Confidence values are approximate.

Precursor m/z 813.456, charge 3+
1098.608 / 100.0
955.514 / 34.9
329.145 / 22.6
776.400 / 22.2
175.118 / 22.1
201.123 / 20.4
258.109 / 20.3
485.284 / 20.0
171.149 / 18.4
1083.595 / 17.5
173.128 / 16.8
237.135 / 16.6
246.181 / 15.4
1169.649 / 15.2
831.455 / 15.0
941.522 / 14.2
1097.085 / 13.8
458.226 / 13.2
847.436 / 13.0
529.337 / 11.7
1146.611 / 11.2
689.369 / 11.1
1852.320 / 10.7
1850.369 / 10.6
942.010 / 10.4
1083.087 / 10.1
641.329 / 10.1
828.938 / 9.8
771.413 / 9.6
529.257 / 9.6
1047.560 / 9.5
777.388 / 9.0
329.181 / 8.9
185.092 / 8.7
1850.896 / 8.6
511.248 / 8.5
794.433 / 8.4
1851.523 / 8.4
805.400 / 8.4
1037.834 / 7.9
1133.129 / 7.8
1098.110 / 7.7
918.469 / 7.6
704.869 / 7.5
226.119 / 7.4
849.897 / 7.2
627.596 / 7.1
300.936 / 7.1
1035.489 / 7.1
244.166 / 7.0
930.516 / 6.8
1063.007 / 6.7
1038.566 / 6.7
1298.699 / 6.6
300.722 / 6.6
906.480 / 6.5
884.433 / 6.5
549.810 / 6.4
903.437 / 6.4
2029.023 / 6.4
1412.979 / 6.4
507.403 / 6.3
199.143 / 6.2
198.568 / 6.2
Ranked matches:
1) GITRLDDQIFLNRNPGVPSVVK, probability 90%
Mods: none
Molecular formula: C108H180N32O32
Bonds covered: 6 of 21
Protein: Regulatory-associated protein of mTOR (RPTOR, Q8N122)
Location: 1009-1030
Organism: Homo sapiens
Residues whose order the peaks leave open: G1-D7, Q8-N14, P15-V17, P18-S19
What each peak is:
1098.608 / 100.0 ?
955.514 / 34.9 b17^2
329.145 / 22.6 ?
776.400 / 22.2 ?
175.118 / 22.1 ?
201.123 / 20.4 ?
258.109 / 20.3 ?
485.284 / 20.0 ?
171.149 / 18.4 ?
1083.595 / 17.5 ?
173.128 / 16.8 y3^2
237.135 / 16.6 ?
246.181 / 15.4 y2
1169.649 / 15.2 ?
831.455 / 15.0 ?
941.522 / 14.2 ?
1097.085 / 13.8 b20^2
458.226 / 13.2 ?
847.436 / 13.0 ?
529.337 / 11.7 y5
1146.611 / 11.2 b21^2
689.369 / 11.1 ?
1852.320 / 10.7 ?
1850.369 / 10.6 ?
942.010 / 10.4 ?
1083.087 / 10.1 ?
641.329 / 10.1 ?
828.938 / 9.8 b14^2
771.413 / 9.6 b7
529.257 / 9.6 ?
1047.560 / 9.5 b19^2
777.388 / 9.0 ?
329.181 / 8.9 ?
185.092 / 8.7 ?
1850.896 / 8.6 ?
511.248 / 8.5 ?
794.433 / 8.4 ?
1851.523 / 8.4 ?
805.400 / 8.4 ?
1037.834 / 7.9 ?
1133.129 / 7.8 ?
1098.110 / 7.7 ?
918.469 / 7.6 ?
704.869 / 7.5 ?
226.119 / 7.4 ?
849.897 / 7.2 ?
627.596 / 7.1 ?
300.936 / 7.1 ?
1035.489 / 7.1 ?
244.166 / 7.0 a3
930.516 / 6.8 ?
1063.007 / 6.7 ?
1038.566 / 6.7 b19-18^2
1298.699 / 6.6 ?
300.722 / 6.6 ?
906.480 / 6.5 ?
884.433 / 6.5 ?
549.810 / 6.4 ?
903.437 / 6.4 ?
2029.023 / 6.4 ?
1412.979 / 6.4 ?
507.403 / 6.3 ?
199.143 / 6.2 ?
198.568 / 6.2 ?

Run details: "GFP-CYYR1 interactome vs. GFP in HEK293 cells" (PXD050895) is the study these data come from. The sample comes from Homo sapiens. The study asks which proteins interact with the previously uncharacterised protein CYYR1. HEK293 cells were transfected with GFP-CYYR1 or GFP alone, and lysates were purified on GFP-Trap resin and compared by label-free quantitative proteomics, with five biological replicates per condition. Protease for the digest: trypsin. The fragmentation method was HCD, and the measurements were made on Q Exactive HF-X.